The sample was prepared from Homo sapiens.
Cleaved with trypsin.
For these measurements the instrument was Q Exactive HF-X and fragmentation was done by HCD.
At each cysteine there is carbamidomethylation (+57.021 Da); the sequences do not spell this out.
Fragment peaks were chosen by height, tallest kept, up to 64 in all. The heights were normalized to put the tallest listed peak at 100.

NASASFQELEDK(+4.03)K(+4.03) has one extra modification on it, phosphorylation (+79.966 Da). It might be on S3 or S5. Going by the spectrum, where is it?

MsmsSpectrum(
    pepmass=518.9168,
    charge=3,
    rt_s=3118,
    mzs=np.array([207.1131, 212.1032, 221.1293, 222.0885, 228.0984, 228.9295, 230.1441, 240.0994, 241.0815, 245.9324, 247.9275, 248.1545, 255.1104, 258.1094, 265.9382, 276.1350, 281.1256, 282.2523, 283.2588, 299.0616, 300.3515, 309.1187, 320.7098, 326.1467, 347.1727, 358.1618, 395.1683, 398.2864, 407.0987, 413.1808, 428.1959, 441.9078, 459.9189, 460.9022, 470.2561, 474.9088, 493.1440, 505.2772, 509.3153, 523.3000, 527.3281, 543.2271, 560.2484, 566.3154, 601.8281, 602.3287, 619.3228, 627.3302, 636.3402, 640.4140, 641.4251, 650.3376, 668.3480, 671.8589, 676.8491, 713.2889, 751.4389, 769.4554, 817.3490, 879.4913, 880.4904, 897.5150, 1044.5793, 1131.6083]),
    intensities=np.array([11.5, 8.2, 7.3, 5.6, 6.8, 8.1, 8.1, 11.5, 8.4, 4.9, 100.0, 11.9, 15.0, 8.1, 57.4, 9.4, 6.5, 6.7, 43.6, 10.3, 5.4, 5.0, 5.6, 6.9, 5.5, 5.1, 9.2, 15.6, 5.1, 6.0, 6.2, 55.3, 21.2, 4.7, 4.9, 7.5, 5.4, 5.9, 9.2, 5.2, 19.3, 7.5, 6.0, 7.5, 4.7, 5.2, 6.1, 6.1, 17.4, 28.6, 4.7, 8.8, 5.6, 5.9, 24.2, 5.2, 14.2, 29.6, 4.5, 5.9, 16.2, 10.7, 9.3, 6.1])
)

The peptide is NAS(+79.97)ASFQELEDK(+4.03)K(+4.03); the site is S3. The evidence from y9 2+ at 566.3154, y10 2+ at 601.8281 and y9 at 1131.6083 fits S3 and not S5.

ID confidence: 99%
Ion assignments: b3-H3PO4 at 255.1104; y2 at 283.2588; y5 2+ at 320.7098; b4-H3PO4 at 326.1467; internal-LED at 358.1618; y3 at 398.2864; b4-NH3 at 407.0987; b5-H3PO4 at 413.1808; b5-H2O at 493.1440; y4-H2O at 509.3153; y4 at 527.3281; b6-H3PO4 at 560.2484; y9 2+ at 566.3154; y10 2+ at 601.8281; y10 2+ isotope at 602.3287; y11-H3PO4 2+ at 636.3402; y5 at 640.4140; y12-H3PO4 2+ at 671.8589; y6-H2O at 751.4389; y6 at 769.4554; b8-H3PO4 at 817.3490; y7-H2O at 879.4913; y7-NH3 at 880.4904; y7 at 897.5150; y8 at 1044.5793; y9 at 1131.6083